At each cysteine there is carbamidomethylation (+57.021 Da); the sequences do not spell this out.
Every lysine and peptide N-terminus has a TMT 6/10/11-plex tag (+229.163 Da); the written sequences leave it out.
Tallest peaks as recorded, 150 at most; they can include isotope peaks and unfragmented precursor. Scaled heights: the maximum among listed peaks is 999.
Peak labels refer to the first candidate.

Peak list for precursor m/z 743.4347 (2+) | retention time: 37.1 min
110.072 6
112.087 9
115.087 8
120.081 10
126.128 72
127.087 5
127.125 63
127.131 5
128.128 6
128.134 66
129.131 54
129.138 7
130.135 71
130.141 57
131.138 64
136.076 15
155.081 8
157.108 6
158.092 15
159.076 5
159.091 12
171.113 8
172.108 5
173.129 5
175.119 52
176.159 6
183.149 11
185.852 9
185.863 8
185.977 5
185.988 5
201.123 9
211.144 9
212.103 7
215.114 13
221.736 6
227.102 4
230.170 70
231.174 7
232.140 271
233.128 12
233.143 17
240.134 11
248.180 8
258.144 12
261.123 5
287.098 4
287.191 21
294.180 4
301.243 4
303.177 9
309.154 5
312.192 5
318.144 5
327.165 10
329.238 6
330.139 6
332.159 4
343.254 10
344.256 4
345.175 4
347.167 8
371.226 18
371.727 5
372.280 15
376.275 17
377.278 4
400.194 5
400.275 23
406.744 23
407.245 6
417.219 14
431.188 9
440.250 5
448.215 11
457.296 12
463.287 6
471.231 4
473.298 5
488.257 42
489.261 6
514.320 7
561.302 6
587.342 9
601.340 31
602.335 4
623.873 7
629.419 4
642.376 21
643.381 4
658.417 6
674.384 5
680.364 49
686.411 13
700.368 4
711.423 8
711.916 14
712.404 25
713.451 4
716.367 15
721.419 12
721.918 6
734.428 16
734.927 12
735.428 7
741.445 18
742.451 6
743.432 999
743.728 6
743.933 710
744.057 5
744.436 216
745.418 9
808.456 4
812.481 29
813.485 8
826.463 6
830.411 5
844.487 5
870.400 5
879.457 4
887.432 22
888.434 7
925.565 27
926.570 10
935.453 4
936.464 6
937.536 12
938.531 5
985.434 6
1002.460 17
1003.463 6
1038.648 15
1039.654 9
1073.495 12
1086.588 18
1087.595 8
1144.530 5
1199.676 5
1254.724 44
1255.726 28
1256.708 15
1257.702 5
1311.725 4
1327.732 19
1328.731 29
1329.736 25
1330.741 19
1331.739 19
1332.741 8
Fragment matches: y1 175.12, y2 232.14, y3 347.17, y4 448.22, y5 561.30, y6 674.38, y7 745.42, y8 844.49, y11 1086.59, y12 1199.68, b1 287.19, b2 400.28, b3 457.30, b4 514.32, b5 642.38, b6 741.45, b7 812.48, b8 925.57, b9 1038.65, b11 1254.72, y1-H2O 157.11, y1-NH3 158.09, y2-NH3 215.11, y3-NH3 330.14, y4-NH3 431.19, a2 372.28, a6 713.45, p-H2O++ 734.43, p++ 743.43, internal LG 171.11, imm R-NH3 112.09, whole tag 230.17, reporter ion 126.13, reporter ion 127.13, reporter ion 127.13, reporter ion 128.13, reporter ion 128.13, reporter ion 129.13, reporter ion 129.14, reporter ion 130.14, reporter ion 130.14, reporter ion 131.14, whole tag iso1 231.17, y2 iso1 233.14, b5 iso1 643.38, p-H2O++ iso1 734.93, p-H2O++ iso2 735.43, b6 iso1 742.45, p++ iso1 743.93, p++ iso2 744.44, b7 iso1 813.49, b8 iso1 926.57, b9 iso1 1039.65, y11 iso1 1087.60, b11 iso1 1255.73
Match: GLGGQVALITDGR
Estimated confidence: 99%
Other possibilities: none
Chemical formula: C61[13C]4H113N18[15N]O20
Precursor mass error: +2.3 ppm
Cleavages seen: 12 of 12
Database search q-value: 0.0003
Protein match: Dihydroxy-acid dehydratase (ilvD, A0A6P1ZKK4)
Protein positions: 456-468
Species: Oceanidesulfovibrio marinus
Precursor neutral mass: 1484.855 Da
Specificity: one end was not made by the enzyme

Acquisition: Origin (species): Oceanidesulfovibrio marinus. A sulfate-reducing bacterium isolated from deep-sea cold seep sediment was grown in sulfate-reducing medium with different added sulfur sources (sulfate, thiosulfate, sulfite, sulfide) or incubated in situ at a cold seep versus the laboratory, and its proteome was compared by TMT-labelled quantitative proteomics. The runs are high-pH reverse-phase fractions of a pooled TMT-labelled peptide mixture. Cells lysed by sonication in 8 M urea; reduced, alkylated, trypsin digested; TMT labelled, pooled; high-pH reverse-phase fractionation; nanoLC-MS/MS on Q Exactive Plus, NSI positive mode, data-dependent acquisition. Conditions of this sample: run type: fraction series; strain: CS1; material: cells. The proteins had been digested by trypsin. Fragmentation was carried out by HCD, with Q Exactive Plus as the instrument.